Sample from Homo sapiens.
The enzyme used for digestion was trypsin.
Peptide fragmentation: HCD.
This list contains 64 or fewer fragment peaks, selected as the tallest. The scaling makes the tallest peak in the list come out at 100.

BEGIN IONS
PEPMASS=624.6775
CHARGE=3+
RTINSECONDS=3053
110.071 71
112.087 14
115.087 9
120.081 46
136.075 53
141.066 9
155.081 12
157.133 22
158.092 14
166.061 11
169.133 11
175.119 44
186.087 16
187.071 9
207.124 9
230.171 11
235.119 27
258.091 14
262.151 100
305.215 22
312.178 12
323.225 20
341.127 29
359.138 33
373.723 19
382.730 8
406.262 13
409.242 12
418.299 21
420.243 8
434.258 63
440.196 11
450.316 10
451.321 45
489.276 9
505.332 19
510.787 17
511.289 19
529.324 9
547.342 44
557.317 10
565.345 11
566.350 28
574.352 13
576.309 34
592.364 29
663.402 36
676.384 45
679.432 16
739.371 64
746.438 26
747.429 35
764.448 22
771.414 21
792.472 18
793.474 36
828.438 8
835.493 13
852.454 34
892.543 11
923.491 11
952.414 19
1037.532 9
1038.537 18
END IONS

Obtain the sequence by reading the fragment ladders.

Precursor record: m/z 624.6775 | charge 3+ | neutral mass 1871.011 Da.

Reading the y ions from the C-terminus, with water plus a proton (19.018) as the start:
y1 175.119: +156.101 = R
y 489.276: +314.157 = maybe Q + W; order not shown
y 576.309: +87.033 = S
y 739.371: +163.062 = Y
y 852.454: +113.083 = L/I
y 923.491: +71.037 = A
y 1037.532: +114.041 = N
Remaining mass between the last y ion and MH+: 834.49 = an unresolved gap

The b-ion series, read from the N-terminus, with a start of 1.007 (one proton):
b1 418.299: +417.292 = L/I with the terminal +304.21
b2 505.332: +87.033 = S
b3 592.364: +87.032 = S
b4 663.402: +71.038 = A
b5 764.448: +101.046 = T
b6 835.493: +71.045 = A

So far the sequence reads [+304.2071]-LSSATANALYS[gap 314.157]R, with masses in place of the unread parts. Read L as L or I.

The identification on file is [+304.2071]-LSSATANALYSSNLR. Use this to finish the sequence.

314.157 Da is SNL, whose residues add up to 314.159.
Calculated mass 1871.007 Da; observed 1871.011 Da.

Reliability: secure
Ion assignments: 112.087 is imm(R-NH3) | 136.075 is imm(Y) | 158.092 is y1-NH3 | 175.119 is y1 | 305.215 is whole tag | 418.299 is b1 | 489.276 is y4 | 505.332 is b2 | 574.352 is b3-H2O | 576.309 is y5 | 592.364 is b3 | 663.402 is b4 | 739.371 is y6 | 746.438 is b5-H2O | 764.448 is b5 | 835.493 is b6 | 852.454 is y7 | 923.491 is y8 | 1037.532 is y9